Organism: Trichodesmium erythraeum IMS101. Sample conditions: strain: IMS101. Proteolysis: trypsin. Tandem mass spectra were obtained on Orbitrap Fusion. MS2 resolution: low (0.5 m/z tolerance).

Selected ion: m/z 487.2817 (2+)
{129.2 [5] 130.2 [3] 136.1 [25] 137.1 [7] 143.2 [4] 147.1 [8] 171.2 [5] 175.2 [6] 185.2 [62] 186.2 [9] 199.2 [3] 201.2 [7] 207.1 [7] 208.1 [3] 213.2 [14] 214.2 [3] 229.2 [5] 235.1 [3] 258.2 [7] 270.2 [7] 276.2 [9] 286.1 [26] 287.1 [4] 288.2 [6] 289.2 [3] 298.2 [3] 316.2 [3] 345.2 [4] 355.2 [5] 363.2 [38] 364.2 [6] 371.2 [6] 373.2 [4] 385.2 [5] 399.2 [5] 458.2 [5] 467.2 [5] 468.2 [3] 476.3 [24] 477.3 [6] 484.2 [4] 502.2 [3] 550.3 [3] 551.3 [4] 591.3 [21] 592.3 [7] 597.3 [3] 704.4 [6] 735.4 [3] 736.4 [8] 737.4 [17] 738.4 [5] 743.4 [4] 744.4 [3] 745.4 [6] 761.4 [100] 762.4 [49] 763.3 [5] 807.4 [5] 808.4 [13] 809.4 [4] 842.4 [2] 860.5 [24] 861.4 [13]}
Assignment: IVGIDISEK (high, 99%)
Modifications: none | Elemental formula: C43H76N10O15 | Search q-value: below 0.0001 | Species: Trichodesmium erythraeum
Assigned peaks:
{129.2 [5](unknown) 130.2 [3](unknown) 136.1 [25](unknown) 137.1 [7](unknown) 143.2 [4](unknown) 147.1 [8](y1) 171.2 [5](unknown) 175.2 [6](unknown) 185.2 [62](a2) 186.2 [9](unknown) 199.2 [3](unknown) 201.2 [7](unknown) 207.1 [7](unknown) 208.1 [3](unknown) 213.2 [14](b2) 214.2 [3](unknown) 229.2 [5](unknown) 235.1 [3](unknown) 258.2 [7](y2-18) 270.2 [7](b3) 276.2 [9](y2) 286.1 [26](unknown) 287.1 [4](unknown) 288.2 [6](unknown) 289.2 [3](unknown) 298.2 [3](unknown) 316.2 [3](unknown) 345.2 [4](y3-18) 355.2 [5](unknown) 363.2 [38](y3) 364.2 [6](y3 isotope) 371.2 [6](unknown) 373.2 [4](unknown) 385.2 [5](unknown) 399.2 [5](unknown) 458.2 [5](y4-18) 467.2 [5](unknown) 468.2 [3](unknown) 476.3 [24](y4) 477.3 [6](y4 isotope) 484.2 [4](unknown) 502.2 [3](unknown) 550.3 [3](unknown) 551.3 [4](unknown) 591.3 [21](y5) 592.3 [7](y5 isotope) 597.3 [3](unknown) 704.4 [6](y6) 735.4 [3](unknown) 736.4 [8](unknown) 737.4 [17](unknown) 738.4 [5](unknown) 743.4 [4](y7-18) 744.4 [3](unknown) 745.4 [6](unknown) 761.4 [100](y7) 762.4 [49](y7 isotope) 763.3 [5](unknown) 807.4 [5](unknown) 808.4 [13](unknown) 809.4 [4](unknown) 842.4 [2](y8-18) 860.5 [24](y8) 861.4 [13](y8 isotope)}